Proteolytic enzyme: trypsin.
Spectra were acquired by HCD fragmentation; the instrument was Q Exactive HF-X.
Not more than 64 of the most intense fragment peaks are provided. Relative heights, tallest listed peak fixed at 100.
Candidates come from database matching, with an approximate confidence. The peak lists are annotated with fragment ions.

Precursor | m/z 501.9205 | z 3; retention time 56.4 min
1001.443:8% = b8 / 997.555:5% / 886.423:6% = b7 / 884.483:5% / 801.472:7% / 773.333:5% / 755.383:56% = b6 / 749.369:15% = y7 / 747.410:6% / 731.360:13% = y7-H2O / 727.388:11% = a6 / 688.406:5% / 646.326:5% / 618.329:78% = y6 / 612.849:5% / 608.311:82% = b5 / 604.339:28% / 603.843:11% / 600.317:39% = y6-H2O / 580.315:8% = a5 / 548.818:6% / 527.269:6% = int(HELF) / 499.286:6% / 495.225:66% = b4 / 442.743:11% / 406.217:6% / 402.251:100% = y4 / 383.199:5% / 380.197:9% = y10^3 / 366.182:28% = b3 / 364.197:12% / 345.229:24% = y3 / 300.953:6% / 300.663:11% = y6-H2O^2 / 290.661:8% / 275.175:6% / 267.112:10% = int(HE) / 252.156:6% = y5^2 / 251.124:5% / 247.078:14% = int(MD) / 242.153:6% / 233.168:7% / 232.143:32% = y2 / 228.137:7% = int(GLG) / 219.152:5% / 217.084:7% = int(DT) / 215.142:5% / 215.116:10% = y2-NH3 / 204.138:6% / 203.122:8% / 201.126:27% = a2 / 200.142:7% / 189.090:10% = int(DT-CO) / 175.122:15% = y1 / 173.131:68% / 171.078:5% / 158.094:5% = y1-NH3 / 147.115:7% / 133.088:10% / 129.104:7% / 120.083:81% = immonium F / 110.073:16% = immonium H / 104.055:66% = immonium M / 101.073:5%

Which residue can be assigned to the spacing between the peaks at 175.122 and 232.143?
Subtraction gives 57.021, which matches the residue mass of glycine (G) (57.021).

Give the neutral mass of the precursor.
M = (m/z − 1.00728) × 3 = 1502.740 Da.

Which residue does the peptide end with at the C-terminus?
Arginine (R).

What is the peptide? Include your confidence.
1) DIHELFMDTGLGR - secure, 99%